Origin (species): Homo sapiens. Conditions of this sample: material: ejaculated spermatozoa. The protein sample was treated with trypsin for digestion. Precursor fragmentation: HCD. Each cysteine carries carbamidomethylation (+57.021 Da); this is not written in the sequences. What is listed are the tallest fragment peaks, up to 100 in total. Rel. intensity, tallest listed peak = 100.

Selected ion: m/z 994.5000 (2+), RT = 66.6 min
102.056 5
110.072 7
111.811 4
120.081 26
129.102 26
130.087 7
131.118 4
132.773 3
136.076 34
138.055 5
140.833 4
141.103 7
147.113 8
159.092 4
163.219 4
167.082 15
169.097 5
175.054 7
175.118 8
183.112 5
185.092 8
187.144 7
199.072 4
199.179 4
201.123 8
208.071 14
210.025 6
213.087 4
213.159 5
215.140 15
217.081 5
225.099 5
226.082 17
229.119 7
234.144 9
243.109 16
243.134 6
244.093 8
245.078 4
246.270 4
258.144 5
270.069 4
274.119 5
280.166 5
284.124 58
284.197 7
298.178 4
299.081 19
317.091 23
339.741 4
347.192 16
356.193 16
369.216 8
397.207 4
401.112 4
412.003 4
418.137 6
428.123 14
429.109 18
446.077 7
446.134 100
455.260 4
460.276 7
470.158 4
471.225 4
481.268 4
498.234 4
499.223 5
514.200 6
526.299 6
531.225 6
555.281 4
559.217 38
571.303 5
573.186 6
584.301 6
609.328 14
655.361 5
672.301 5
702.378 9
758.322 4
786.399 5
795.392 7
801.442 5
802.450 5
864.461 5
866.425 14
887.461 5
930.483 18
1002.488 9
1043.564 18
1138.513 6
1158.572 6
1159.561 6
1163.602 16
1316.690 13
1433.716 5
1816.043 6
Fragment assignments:
ion	m/z
y1	147.113
y3	347.192
y4	460.276
y6	702.378
y7	801.442
y8	930.483
y9	1043.564
y11	1316.690
b2	317.091
b3	446.134
b4	559.217
b5	672.301
y1-H2O	129.102
y1-NH3	130.087
y2-H2O	258.144
y5-NH3	571.303
b2-H2O	299.081
b3-H2O	428.123
b3-NH3	429.109
a1	175.054
a3	418.137
a4	531.225
int NQL	356.193
int VNQL	455.260
E immonium	102.056
W immonium	159.092
Candidates, best first:
  (ac)-CNELLSWLEVNQLAEK: high
Mods: acetylation on the N-terminus | Chemical formula: C87H138N22O29S | Theoretical neutral mass: 1986.9721 Da | Precursor mass error: +6.7 ppm | Intensity explained: 41% | Precursor neutral mass: 1986.985 Da | Order not shown by the fragments: C1-N2, S6-W7, N11-Q12, A14-E15